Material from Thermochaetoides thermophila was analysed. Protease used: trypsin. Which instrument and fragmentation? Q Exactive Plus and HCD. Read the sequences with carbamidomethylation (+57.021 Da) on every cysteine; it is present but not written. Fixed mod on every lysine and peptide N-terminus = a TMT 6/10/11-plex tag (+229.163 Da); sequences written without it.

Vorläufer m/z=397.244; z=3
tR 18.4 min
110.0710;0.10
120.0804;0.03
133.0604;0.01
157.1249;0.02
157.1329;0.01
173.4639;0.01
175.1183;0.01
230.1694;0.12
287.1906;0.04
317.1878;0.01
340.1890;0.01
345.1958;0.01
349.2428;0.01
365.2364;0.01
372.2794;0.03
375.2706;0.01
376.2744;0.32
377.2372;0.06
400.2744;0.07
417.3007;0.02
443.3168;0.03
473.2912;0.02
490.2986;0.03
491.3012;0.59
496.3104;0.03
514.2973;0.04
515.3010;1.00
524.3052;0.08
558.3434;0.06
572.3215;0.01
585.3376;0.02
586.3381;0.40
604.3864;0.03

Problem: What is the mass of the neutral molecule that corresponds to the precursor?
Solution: Neutral mass: 1188.710 Da; formula: (m/z − 1.00728) × 3.

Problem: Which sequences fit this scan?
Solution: GLDAIDK
Conf.: 0.99

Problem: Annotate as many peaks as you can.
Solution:
ion	m/z
b3	515.3010
y2	491.3012
b4	586.3381
y1	376.2744
intact tag	230.1694
b2	400.2744
a4	558.3434
b1	287.1906
a2	372.2794
y3	604.3864
y2-18	473.2912

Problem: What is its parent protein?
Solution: Plasma membrane ATPase (CTHT_0008510, G0S027, Chaetomium thermophilum), residues 415 to 421.